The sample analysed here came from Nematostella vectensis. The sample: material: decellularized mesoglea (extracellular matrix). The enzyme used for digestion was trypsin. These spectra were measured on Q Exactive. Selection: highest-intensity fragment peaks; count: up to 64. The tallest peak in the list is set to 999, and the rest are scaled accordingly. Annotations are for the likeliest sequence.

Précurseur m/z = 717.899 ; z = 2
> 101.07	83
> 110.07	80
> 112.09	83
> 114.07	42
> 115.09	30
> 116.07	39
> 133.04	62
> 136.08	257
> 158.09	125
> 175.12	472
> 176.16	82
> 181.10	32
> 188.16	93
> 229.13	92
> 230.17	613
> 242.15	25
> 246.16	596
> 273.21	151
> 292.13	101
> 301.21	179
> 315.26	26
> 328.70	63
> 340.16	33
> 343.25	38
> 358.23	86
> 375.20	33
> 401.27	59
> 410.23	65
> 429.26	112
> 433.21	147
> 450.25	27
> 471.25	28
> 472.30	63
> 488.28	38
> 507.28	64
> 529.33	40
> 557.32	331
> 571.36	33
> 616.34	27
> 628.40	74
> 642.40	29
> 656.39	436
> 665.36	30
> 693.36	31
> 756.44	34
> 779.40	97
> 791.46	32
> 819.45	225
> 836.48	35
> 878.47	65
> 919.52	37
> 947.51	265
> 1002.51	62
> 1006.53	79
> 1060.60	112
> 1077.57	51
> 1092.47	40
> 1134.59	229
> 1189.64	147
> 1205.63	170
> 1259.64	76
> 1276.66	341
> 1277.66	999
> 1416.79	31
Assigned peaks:
tag ion	230.17
y2	246.16
y1	175.12
b5	656.39
b4	557.32
b7	947.51
Y immonium	136.08
y10	1134.59
b6	819.45
b1	301.21
a1	273.21
b9	1189.64
y1-17	158.09
b8	1060.60
b3	429.26
internal YQ	292.13
y6	779.40
y2-17	229.13
b2	358.23
Q immonium	101.07
R-17 immonium	112.09
y8	1006.53
a5	628.40
y7	878.47
a3	401.27
y9	1077.57
a4	529.33
y4	488.28
a7	919.52
y3	375.20
a6	791.46
y4-17	471.25
y5	616.34
internal QL	242.15
Matches:
1. [+229.1629]-AGAQVYQLEAR (prob. 0.99)
Modifications: a TMT 6/10/11-plex tag on the N-terminus
Formula: C60[13C]4H104N17[15N]O19
Calculated mass: 1433.7830 Da
Matched intensity: 65%
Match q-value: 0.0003
Neutral mass: 1433.783 Da
Stretches of unproven order: none